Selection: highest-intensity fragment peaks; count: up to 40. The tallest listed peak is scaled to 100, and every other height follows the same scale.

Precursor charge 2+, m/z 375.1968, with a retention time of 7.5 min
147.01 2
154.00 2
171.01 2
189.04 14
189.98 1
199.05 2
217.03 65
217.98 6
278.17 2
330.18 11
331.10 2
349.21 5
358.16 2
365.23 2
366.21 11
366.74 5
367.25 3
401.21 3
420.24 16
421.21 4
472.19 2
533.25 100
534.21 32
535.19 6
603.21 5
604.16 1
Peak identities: 147.01 -> y1+, 189.04 -> a2+, 199.05 -> b2-H2O+, 217.03 -> b2+, 330.18 -> b3-H2O+, 366.21 -> precursor-H2O++, 533.25 -> y5+, 534.21 -> y5+ iso1
Peptide call: ESMIAAK (low, 50%)
Neutral mass: 748.379 Da

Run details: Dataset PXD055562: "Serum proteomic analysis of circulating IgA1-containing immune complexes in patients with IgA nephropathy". organism=Homo sapiens. Conditions of this sample: material: blood serum; extract: polymeric IgA1 fraction. Cleaved with trypsin. The peptides were measured on LTQ Orbitrap Velos. The fragment scans are low resolution (about ±0.5 m/z).